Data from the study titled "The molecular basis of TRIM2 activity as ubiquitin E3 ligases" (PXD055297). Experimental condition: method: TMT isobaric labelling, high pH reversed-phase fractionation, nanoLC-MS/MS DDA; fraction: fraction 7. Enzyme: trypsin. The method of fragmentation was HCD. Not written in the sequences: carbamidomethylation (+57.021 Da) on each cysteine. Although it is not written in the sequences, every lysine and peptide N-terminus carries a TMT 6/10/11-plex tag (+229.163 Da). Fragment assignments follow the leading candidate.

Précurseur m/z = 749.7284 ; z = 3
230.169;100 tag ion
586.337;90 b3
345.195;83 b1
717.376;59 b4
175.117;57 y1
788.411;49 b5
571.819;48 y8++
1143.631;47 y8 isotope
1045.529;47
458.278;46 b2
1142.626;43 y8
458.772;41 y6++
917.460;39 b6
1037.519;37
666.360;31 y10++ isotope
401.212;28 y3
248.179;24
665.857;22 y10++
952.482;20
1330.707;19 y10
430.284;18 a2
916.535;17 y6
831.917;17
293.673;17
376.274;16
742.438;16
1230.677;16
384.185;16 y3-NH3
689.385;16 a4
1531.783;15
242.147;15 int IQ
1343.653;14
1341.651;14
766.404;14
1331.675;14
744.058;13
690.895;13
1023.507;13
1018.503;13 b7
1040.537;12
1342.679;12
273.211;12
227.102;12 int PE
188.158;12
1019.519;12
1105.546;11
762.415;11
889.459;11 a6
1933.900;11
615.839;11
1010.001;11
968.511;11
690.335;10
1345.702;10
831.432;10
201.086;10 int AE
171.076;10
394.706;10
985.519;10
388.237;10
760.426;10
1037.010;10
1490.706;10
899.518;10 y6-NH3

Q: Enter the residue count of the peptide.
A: The peptide has 16 residues.

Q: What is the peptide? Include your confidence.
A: DIQMAETSPEGTKPER, 99%

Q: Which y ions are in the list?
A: y1, y3, y6, y8 and y10.